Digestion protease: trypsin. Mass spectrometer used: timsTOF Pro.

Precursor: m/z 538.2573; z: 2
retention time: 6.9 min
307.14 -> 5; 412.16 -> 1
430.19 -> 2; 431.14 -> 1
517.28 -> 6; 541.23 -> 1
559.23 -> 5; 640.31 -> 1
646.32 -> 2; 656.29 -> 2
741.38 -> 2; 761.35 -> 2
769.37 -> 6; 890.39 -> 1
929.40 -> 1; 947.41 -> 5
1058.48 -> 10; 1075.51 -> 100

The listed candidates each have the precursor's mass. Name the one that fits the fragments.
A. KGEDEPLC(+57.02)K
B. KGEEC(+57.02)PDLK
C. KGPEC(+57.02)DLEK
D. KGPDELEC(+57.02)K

Best fit: A
The counts of b and y ions that match are 11 for A, 4 for B, 3 for C and 5 for D.

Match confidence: almost certain, 99%
Labelled peaks: y2 307.14; y4 517.28; y5 646.32; y6 761.35; y7 890.39; y8 947.41; b4 430.19; b5 559.23; b6 656.29; b7 769.37; b8 929.40; b5-H2O 541.23; a7 741.38; prec 1075.51; internal GEDE 431.14